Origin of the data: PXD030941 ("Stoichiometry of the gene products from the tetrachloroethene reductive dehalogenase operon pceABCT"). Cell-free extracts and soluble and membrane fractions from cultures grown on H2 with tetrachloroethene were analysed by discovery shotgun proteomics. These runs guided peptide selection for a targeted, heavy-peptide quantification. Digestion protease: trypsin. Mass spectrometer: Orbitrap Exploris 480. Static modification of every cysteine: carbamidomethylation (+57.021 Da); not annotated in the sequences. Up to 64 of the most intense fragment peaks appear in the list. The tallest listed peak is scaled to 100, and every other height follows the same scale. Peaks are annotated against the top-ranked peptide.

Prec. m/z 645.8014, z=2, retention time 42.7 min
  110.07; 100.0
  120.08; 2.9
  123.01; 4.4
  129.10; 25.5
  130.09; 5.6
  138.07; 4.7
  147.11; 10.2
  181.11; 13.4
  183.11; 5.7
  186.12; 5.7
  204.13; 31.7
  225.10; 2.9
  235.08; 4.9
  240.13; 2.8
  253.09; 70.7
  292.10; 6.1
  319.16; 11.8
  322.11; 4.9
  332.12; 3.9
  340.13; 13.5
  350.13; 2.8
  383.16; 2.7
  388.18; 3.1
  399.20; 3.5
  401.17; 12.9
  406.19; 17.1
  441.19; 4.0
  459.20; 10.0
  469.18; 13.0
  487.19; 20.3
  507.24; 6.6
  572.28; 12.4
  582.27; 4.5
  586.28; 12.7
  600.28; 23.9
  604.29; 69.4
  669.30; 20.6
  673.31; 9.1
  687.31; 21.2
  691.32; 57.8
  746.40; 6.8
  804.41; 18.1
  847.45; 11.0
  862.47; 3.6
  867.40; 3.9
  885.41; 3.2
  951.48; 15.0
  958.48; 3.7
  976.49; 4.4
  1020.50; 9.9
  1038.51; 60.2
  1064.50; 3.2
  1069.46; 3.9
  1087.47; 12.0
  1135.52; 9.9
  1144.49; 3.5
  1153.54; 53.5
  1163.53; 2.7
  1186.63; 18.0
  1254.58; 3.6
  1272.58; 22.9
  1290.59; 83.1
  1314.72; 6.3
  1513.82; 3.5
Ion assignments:
147.11 y1
204.13 y2
319.16 y3
406.19 y4
507.24 y5
604.29 y6
691.32 y7
804.41 y8
951.48 y9
1038.51 y10
1153.54 y11
253.09 b2
340.13 b3
487.19 b4
600.28 b5
687.31 b6
885.41 b8
1087.47 b10
1144.49 b11
129.10 y1-18
130.09 y1-17
186.12 y2-18
388.18 y4-18
586.28 y6-18
673.31 y7-18
1020.50 y10-18
1135.52 y11-18
235.08 b2-18
322.11 b3-18
469.18 b4-18
582.27 b5-18
669.30 b6-18
867.40 b8-18
1069.46 b10-18
225.10 a2
459.20 a4
572.28 a5
1290.59 prec
332.12 internal DSF-18
350.13 internal DSF
401.17 internal PTSD
110.07 immonium H
120.08 immonium F
Match: HDSFISPTSDGK (very high)
Elemental formula: C55H83N15O21 | Calculated mass: 1289.5888 Da | Error: -0.4 ppm | Explained intensity: 87% | Backbone bonds with an ion: 11 of 11 | Order not shown by the fragments: none